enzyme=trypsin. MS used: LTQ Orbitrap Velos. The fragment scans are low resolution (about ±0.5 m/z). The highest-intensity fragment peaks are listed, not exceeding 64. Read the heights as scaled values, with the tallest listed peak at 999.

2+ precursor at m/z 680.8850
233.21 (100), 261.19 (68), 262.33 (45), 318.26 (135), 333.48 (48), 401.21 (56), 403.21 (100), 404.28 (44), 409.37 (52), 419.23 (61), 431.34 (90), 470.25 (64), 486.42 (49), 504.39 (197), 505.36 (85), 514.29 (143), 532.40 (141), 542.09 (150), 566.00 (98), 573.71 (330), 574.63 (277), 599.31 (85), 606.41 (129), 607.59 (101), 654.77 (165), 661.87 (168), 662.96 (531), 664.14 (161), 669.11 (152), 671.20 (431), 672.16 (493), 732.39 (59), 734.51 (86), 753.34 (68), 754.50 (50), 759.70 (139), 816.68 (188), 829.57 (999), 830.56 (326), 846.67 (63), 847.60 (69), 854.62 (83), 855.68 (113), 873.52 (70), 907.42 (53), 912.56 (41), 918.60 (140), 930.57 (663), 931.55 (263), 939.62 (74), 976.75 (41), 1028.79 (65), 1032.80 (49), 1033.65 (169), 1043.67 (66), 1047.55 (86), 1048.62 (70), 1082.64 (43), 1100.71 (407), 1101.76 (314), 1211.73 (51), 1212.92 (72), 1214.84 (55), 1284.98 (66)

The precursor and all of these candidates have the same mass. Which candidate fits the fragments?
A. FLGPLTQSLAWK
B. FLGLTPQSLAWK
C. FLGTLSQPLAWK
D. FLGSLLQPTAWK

Answer: B

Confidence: very high
Annotated peaks: 233.21 is a2; 261.19 is b2; 318.26 is b3; 404.28 is y3; 431.34 is b4; 504.39 is a5; 514.29 is b5-H2O; 532.40 is b5; 542.09 is y10-H2O++; 672.16 is prec-H2O++; 732.39 is y6; 829.57 is y7; 830.56 is y7 isotope; 912.56 is y8-H2O; 930.57 is y8; 931.55 is y8 isotope; 939.62 is b9-H2O; 1028.79 is b10; 1043.67 is y9; 1082.64 is y10-H2O; 1100.71 is y10; 1101.76 is y10 isotope; 1214.84 is b11